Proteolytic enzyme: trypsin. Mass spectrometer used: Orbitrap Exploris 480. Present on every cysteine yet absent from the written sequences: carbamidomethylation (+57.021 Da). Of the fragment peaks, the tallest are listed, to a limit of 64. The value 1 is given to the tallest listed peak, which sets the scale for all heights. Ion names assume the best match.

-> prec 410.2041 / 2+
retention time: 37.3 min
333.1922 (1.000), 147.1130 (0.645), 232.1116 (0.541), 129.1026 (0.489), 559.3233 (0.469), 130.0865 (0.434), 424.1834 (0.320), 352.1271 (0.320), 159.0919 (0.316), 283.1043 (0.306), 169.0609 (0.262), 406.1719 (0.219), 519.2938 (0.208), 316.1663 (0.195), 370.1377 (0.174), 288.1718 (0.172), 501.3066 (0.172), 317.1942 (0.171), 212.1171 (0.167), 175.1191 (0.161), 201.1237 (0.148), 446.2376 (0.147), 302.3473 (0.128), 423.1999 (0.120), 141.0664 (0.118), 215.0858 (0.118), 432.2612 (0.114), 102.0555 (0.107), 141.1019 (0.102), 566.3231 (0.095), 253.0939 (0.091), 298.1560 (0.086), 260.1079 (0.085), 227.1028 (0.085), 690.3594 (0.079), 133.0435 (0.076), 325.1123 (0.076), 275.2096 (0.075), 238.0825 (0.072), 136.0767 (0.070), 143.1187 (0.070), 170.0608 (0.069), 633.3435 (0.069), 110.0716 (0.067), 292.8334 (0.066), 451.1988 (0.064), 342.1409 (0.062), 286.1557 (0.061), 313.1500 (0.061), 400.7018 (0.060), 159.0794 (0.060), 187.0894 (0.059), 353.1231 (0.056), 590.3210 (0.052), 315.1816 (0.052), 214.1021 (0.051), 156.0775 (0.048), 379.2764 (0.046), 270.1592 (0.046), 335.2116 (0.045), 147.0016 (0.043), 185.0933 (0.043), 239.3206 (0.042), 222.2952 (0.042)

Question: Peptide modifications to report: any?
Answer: No, none to report.

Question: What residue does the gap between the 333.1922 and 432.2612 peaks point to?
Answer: The step is 99.0690; valine (V) has residue mass 99.0684 and matches it.

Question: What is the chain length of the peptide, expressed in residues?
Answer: 7 residues long.

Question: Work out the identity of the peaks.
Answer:
102.06	a1
129.10	y1-H2O
130.09	y1-NH3
147.11	y1
159.08	a2
159.09	immonium W
169.06	b2-H2O
283.10	b3-H2O
315.18	y2-H2O
316.17	y2-NH3
333.19	y2
370.14	b4-H2O
432.26	y3
519.29	y4
690.36	y6

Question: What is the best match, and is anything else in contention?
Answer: EGNSVWK
Conf.: 99%

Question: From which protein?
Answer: Lon protease homolog, mitochondrial (PIM1, P36775), residues 1114 to 1120.

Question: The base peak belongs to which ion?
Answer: The peak at m/z 333.1922 comes from y2, that is, the last 2 residues (WK), charge 1+.

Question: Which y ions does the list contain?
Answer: y1, y2, y3, y4 and y6.